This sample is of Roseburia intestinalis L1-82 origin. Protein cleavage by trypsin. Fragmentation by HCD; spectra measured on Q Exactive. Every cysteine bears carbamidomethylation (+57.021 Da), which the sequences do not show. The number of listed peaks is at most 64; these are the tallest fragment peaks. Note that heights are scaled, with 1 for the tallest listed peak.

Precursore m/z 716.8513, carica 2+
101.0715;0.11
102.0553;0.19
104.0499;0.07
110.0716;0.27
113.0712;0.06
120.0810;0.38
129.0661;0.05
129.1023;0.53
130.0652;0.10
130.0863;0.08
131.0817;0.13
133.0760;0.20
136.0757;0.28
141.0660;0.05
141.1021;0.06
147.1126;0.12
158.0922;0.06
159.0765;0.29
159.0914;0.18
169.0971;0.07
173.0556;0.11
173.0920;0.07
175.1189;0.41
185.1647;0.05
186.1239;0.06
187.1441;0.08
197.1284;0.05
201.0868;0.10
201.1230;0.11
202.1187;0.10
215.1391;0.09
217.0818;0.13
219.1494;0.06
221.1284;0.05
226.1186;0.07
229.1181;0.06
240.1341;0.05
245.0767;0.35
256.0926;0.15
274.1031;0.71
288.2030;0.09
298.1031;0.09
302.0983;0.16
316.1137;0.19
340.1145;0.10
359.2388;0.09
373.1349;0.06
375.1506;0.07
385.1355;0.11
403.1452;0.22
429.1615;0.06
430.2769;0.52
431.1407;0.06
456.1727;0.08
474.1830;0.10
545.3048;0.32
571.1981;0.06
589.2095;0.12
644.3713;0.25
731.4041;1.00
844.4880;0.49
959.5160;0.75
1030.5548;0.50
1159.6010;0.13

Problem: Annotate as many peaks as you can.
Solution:
m/z 175.1189: y1
m/z 288.2030: y2
m/z 359.2388: y3
m/z 430.2769: y4
m/z 545.3048: y5
m/z 644.3713: y6
m/z 731.4041: y7
m/z 844.4880: y8
m/z 959.5160: y9
m/z 1030.5548: y10
m/z 1159.6010: y11
m/z 159.0765: b2
m/z 274.1031: b3
m/z 403.1452: b4
m/z 474.1830: b5
m/z 589.2095: b6
m/z 158.0922: y1-NH3
m/z 141.0660: b2-H2O
m/z 256.0926: b3-H2O
m/z 385.1355: b4-H2O
m/z 456.1727: b5-H2O
m/z 571.1981: b6-H2O
m/z 131.0817: a2
m/z 375.1506: a4
m/z 173.0556: int GD
m/z 173.0920: int EA-CO
m/z 201.0868: int EA
m/z 201.1230: int LS
m/z 217.0818: int DE-CO
m/z 229.1181: int DL
m/z 245.0767: int DE
m/z 298.1031: int DEA-H2O
m/z 302.0983: int GDE
m/z 316.1137: int DEA
m/z 373.1349: int GDEA
m/z 431.1407: int DEAD
m/z 102.0553: immonium E

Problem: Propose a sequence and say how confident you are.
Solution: TGDEADLSVDAALR (99%)

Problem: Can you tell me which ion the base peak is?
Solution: The peak at m/z 731.4041 comes from y7, that is, the last 7 residues (SVDAALR), charge 1+.